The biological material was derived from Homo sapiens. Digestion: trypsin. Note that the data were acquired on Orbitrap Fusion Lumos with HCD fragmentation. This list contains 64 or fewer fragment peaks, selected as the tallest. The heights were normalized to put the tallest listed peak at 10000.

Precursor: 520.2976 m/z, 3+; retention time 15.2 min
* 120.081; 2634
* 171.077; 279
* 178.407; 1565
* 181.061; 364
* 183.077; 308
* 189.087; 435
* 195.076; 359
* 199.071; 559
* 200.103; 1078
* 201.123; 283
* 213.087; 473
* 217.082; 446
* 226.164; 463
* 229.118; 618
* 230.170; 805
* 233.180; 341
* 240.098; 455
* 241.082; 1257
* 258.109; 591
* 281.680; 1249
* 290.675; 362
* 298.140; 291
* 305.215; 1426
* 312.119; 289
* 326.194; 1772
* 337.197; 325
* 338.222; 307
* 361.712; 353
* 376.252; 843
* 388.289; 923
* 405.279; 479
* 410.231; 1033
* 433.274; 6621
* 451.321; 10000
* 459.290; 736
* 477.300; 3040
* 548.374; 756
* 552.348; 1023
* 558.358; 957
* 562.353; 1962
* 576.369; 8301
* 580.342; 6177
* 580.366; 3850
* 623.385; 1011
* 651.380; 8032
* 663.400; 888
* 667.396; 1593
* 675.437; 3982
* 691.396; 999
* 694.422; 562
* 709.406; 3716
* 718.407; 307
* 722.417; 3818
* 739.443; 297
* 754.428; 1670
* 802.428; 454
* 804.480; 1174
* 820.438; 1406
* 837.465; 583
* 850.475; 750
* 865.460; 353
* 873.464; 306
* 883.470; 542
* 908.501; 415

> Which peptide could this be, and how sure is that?
(+304.21)-QFAAQEEK(+304.21)
Reliability: confident, 99%

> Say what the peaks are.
{"imm(F)": 120.081, "int. AQ": 200.103, "y(1) 2+": 226.164, "int. QE-H2O": 240.098, "int. QE": 258.109, "y(2)-H2O 2+": 281.680, "cleaved tag": 305.215, "a(1)": 405.279, "y(4)-H2O 2+": 410.231, "b(1)": 433.274, "y(1)": 451.321, "a(2)": 552.348, "y(2)-H2O": 562.353, "b(2)": 580.342, "y(2)": 580.366, "a(3)": 623.385, "b(3)": 651.380, "y(3)-H2O": 691.396, "a(4)": 694.422, "y(3)": 709.406, "b(4)": 722.417, "y(4)-NH3": 820.438, "y(4)": 837.465, "b(5)": 850.475, "y(5)": 908.501}

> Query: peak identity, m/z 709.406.
The peak at m/z 709.406 is y(3): the last 3 residues (EEK), charge 1+.

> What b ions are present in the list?
b1, b2, b3, b4 and b5.

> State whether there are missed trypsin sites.
No site was missed.

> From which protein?
STE20-like serine/threonine-protein kinase (SLK, Q9H2G2), residues 1107 to 1114.